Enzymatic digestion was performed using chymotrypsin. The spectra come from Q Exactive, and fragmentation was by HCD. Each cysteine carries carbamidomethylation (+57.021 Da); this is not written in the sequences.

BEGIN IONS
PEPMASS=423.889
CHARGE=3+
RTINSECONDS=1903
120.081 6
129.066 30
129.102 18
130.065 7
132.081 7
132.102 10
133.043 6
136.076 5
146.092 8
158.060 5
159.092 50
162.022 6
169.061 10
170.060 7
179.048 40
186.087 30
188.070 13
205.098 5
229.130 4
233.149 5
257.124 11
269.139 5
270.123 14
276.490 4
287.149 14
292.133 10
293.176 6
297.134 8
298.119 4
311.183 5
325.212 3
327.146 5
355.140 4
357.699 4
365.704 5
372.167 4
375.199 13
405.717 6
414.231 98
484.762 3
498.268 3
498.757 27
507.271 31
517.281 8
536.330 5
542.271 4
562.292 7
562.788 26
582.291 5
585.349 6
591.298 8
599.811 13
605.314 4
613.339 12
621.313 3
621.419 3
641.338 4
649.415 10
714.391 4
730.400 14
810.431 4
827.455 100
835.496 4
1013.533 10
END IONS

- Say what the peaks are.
  y1 +C 179.048, y2 +L 292.133, y4 +PK 517.281, y6 +GR 730.400, y6++ 365.704, y7 +P 827.455, y7++ 414.231, y8 +W 1013.533, y8++ 507.271, y10++ +GQ 599.811, b2 +AG 129.066, b3 +Q 257.124, y7-NH3 810.431, y7-NH3++ 405.717, y8-NH3++ 498.757, y9-NH3++ 562.788, y10-NH3++ 591.298, a3 229.130, GQ internal 186.087, PGR internal 311.183, GQW internal 372.167, PGRPK internal 536.330, PGRPKL internal 649.415, imm(C(cam)) 133.043, imm(W) 159.092

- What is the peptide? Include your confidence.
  {"AGQWPGRPKLC": "99%"}